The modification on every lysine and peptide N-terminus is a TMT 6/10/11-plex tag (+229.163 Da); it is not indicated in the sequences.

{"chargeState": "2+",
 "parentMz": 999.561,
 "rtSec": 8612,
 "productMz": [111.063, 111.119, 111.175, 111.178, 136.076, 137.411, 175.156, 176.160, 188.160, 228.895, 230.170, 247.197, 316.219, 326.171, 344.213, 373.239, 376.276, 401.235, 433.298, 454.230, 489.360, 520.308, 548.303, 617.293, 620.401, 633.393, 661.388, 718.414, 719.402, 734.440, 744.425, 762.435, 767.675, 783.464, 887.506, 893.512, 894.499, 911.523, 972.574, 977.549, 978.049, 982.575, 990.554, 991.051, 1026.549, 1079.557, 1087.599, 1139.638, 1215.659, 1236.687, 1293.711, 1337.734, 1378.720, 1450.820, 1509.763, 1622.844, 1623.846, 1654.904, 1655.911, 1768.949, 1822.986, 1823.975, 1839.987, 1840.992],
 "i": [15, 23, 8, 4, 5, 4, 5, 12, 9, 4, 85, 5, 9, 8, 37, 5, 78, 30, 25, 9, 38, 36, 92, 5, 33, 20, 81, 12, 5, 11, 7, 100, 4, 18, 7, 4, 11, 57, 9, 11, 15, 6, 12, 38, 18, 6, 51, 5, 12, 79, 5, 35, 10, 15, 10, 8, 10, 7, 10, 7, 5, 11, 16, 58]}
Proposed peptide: NGFITPLDQYMLK
Match confidence: 0.99
Other possibilities: n/a
Theoretical neutral mass: 1997.1062 Da
Backbone bonds with an ion: 12 of 12
Peaks accounted for:
- 762.435: b5
- 548.303: b3
- 230.170: whole tag
- 661.388: b4
- 1236.687: y8
- 376.276: y1
- 911.523: y5
- 1087.599: b8
- 991.051: p-NH3^2+
- 489.360: y2
- 344.213: b1
- 520.308: a3
- 1337.734: y9
- 620.401: y3
- 401.235: b2
- 633.393: a4
- 1026.549: y6
- 783.464: y4
- 1450.820: y10
- 990.554: p-H2O^2+
- 1215.659: b9
- 734.440: a5
- 894.499: y5-NH3
- 1655.911: y12 M+1
- 1509.763: b11
- 1378.720: b10
- 1623.846: b12 M+1
- 454.230: internal PLDQ
- 972.574: b7
- 316.219: a1
- 326.171: internal PLD
- 1622.844: b12
- 744.425: b5-H2O
- 1654.904: y12
- 1139.638: y7
- 136.076: immonium Y
- 373.239: a2
- 617.293: internal PLDQY

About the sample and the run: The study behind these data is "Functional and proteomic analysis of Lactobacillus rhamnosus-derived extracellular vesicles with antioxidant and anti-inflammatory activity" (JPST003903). Biological source: Lacticaseibacillus rhamnosus. Sample details: strain: BS-Pro-8 (KCTC 15876BP); material: bacterial vesicles (extracellular vesicles and cell-derived vesicles, pooled); method: TMT 6-plex, nano-LC C18, Orbitrap Exploris 480; tmt channels: extracellular vesicles and cell-derived vesicles. Digestion: trypsin. Peptide fragmentation: HCD.